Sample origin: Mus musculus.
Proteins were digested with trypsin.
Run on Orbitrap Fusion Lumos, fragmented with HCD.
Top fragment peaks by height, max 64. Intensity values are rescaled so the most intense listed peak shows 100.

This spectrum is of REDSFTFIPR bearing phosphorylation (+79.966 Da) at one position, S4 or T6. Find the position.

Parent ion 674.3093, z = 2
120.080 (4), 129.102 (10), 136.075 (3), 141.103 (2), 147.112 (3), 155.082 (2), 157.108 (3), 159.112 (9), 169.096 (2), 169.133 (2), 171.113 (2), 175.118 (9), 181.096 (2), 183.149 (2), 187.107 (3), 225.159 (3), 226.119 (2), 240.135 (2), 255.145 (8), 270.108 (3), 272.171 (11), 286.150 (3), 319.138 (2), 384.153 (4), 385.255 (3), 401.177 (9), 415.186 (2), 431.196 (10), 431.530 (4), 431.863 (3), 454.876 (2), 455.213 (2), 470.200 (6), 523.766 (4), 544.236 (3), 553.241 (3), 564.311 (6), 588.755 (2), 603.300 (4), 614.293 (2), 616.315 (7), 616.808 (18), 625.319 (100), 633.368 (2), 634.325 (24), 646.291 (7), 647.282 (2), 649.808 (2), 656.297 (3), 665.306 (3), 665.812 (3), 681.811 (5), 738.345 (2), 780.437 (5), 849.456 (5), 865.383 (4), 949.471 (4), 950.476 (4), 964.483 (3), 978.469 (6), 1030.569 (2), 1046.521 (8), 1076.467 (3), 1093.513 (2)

Site assignment: S4 (REDS(ph)FTFIPR). Localization to S4 is in line with y5 at 633.368 and y6 at 780.437; localization to T6 is not.

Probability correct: 0.99
Peak labels: imm. F = 120.080, y1-H2O = 157.108, y1 = 175.118, y2-NH3 = 255.145, y2 = 272.171, b2 = 286.150, b3-NH3 = 384.153, y3 = 385.255, b3 = 401.177, b4-H3PO4 = 470.200, precursor-H3PO4(2+) = 625.319, y5 = 633.368, precursor-H2O(2+) = 665.306, precursor-H2O(2+) 13C = 665.812, y6 = 780.437, y7-H3PO4 = 849.456, b7-H3PO4 = 865.383, y8-H3PO4 = 964.483, b8-H3PO4 = 978.469